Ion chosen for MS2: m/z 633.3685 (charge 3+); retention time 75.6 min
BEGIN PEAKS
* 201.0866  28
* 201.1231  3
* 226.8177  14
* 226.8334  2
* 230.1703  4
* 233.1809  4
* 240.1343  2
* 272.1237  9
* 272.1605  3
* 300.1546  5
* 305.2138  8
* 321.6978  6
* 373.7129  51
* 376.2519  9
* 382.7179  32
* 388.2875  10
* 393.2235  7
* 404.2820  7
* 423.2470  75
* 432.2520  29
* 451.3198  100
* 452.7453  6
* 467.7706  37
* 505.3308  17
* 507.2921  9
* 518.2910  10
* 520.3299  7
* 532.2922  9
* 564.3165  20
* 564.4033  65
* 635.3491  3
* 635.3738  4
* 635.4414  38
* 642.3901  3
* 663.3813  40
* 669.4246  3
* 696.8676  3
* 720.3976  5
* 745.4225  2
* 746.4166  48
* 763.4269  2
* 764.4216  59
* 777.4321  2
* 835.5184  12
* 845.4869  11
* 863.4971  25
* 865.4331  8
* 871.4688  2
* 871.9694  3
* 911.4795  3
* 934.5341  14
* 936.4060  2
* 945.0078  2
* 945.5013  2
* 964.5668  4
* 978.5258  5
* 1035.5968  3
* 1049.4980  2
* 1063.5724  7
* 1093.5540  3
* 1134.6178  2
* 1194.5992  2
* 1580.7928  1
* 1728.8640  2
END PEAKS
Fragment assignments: y1 451.32, y2 564.40, y3 635.44, y5 835.52, y6 964.57, y7 1035.60, b1 376.25, b2 507.29, b3 564.32, b4 663.38, b5 764.42, b6 863.50, b7 934.53, b8 1063.57, b9 1134.62, b5-H2O 746.42, b6-H2O 845.49, int. AE 201.09, int. VT 201.12, int. AEA 272.12, int. TVA 272.16, int. VAE 300.15, whole tag 305.21
Sequences that fit: {"(+304.21)-AMGVTVAEAEALK(+304.21)": "99%"}
Modifications: a TMTpro tag on the N-terminus and a TMTpro tag on K13; Chemical formula: C71[13C]14H146N16[15N]4O25S; Calculated mass: 1897.0840 Da; Precursor mass error: -0.2 ppm; Cleavages seen: 12 of 12; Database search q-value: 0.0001; Measured neutral mass: 1897.084 Da; Order taken from the database: none

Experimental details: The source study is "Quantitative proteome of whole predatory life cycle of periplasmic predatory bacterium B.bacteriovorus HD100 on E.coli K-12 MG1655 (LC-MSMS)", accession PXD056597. The sample originates from Bdellovibrio bacteriovorus HD100. The sample: strain: HD100 and K-12 MG1655; material: cell pellet; genotype: wild type; medium: Ca/HEPES buffer. Proteolysis was carried out with trypsin. The measurements were made on Orbitrap Fusion Lumos.